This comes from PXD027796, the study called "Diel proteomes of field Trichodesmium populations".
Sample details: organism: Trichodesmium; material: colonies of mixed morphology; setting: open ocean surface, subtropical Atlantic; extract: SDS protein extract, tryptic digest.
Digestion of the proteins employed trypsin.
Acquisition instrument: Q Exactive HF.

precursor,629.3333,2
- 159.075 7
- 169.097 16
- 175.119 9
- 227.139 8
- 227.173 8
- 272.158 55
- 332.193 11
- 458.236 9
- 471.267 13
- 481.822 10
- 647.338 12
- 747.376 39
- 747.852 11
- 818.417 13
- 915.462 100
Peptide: TGLAPAFEAQPR [0.99]
Explained intensity: 82%; Bonds covered: 7 of 11; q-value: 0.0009; Observed mass: 1256.652 Da; Order not fixed by the main ion series: T1-G2, F7-E8, A9-P11
Matched peaks:
159.075: b2
169.097: int(AP)
175.119: y1
272.158: b3
458.236: y8++
471.267: y4
747.376: y6
818.417: y7
915.462: y8